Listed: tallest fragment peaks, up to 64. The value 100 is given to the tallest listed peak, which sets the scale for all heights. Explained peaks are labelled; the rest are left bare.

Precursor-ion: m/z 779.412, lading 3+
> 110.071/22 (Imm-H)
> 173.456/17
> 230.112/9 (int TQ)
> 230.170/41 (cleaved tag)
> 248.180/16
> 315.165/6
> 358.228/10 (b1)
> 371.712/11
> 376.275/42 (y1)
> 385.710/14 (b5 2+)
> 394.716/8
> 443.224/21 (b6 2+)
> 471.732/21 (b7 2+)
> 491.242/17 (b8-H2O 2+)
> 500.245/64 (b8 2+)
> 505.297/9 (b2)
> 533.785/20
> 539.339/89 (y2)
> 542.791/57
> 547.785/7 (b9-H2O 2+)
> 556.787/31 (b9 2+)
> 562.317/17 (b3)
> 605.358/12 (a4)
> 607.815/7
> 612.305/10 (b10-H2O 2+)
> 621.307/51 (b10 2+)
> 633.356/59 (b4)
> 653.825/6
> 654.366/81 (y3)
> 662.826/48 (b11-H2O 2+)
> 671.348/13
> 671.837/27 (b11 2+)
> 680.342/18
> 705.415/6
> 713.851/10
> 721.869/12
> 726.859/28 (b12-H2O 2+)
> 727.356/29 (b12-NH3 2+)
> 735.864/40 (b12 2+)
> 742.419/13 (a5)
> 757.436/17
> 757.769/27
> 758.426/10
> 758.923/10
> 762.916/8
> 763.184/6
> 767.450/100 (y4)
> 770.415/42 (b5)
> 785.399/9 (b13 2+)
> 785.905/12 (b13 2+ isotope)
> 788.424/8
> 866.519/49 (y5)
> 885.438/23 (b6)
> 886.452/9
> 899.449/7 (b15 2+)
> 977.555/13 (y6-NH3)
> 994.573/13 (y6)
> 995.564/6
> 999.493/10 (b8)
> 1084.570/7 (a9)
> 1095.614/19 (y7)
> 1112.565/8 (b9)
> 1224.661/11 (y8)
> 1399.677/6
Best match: [TMT6plex]-QFGAHN[Deamidated]GGIETQVIDYK[TMT6plex] (0.99)
Mods: a TMT 6/10/11-plex tag on the N-terminus, deamidation on N6 and a TMT 6/10/11-plex tag on K17
Calculated monoisotopic mass: 2335.2214 Da
Observed mass: 2335.214 Da

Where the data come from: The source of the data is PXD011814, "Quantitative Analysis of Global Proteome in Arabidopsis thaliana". In terms of species, the sample is from Arabidopsis thaliana. Recorded for this sample: material: seedling. Proteins were cut into peptides with trypsin. Spectra from Q Exactive, fragmentation method HCD.